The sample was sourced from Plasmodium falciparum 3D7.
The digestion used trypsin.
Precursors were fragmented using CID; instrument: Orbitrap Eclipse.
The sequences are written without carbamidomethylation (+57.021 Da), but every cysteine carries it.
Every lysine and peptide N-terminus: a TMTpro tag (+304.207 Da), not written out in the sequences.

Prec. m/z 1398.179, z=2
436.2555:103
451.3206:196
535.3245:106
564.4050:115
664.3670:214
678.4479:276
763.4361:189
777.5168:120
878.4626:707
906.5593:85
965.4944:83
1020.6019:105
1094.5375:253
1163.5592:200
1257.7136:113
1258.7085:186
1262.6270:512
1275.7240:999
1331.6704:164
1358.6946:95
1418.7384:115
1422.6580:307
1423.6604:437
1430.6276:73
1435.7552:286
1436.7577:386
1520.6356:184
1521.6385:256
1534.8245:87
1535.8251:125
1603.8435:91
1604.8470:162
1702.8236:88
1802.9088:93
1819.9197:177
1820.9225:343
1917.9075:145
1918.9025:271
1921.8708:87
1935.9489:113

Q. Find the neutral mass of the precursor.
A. The calculation (m/z − 1.00728) × 2 returns 2794.343 Da.

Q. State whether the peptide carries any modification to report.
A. Yes - phosphorylation on S8.

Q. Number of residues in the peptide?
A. 19 residues in total.

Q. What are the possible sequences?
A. MVEVDSES[+79.9663]VCPGTNEVNLK - 0.99

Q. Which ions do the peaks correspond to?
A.
y9 1275.7240
b5 878.4626
b9-H3PO4 1262.6270
b10-H3PO4 iso1 1423.6604
y10 iso1 1436.7577
y14-H3PO4 iso1 1820.9225
b10-H3PO4 1422.6580
y10 1435.7552
y3 678.4479
y14 iso1 1918.9025
b10 iso1 1521.6385
b7 1094.5375
b3 664.3670
b8-H3PO4 1163.5592
y1 451.3206
b4 763.4361
y9-NH3 1258.7085
b10 1520.6356
y14-H3PO4 1819.9197
y12-H3PO4 iso1 1604.8470
y14 1917.9075
y11 iso1 1535.8251
y4 777.5168
y10-NH3 1418.7384
y2 564.4050
y9-H2O 1257.7136
b2 535.3245
y6 1020.6019
b1 436.2555
y12-H3PO4 1603.8435
y11 1534.8245
y5 906.5593
b6 965.4944

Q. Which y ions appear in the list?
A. y1, y2, y3, y4, y5, y6, y9, y10, y11 and y14.

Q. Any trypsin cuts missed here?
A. No missed cleavages.

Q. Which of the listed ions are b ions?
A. b1, b2, b3, b4, b5, b6, b7 and b10.

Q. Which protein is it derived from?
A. Exported protein (Hyp9) (PF3D7_0220600, O96278), residues 92 to 110.